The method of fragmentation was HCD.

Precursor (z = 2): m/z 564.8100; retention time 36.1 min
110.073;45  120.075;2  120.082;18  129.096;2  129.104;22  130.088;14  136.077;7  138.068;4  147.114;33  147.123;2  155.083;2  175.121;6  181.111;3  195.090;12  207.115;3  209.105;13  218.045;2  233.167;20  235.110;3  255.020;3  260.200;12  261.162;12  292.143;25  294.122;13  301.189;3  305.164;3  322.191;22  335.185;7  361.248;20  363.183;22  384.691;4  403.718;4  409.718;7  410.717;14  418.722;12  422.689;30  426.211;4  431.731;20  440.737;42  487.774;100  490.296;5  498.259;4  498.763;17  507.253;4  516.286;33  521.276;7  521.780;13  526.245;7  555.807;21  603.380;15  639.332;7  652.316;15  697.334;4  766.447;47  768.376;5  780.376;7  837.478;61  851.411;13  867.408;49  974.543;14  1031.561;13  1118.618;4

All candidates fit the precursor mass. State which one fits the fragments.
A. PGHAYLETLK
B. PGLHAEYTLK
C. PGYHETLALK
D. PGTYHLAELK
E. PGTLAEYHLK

(A)

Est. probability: 0.99
Annotation:
y8(2+)	487.774
y7	837.478
y6	766.447
H immonium	110.073
y1	147.114
y9(2+)	516.286
b3	292.143
b4	363.183
y1-18	129.104
parent-18(2+)	555.807
y3	361.248
y5	603.380
y1-17	130.088
y8	974.543
HA internal	209.105
b8-18	851.411
y9	1031.561
y2	260.200
GH internal	195.090
b5	526.245
Y immonium	136.077
a4	335.185
b6	639.332
y4	490.296
b7	768.376
b7(2+)	384.691
b8-18(2+)	426.211
YLET internal	507.253
HA-28 internal	181.111
AY internal	235.110
AY-28 internal	207.115
b2	155.083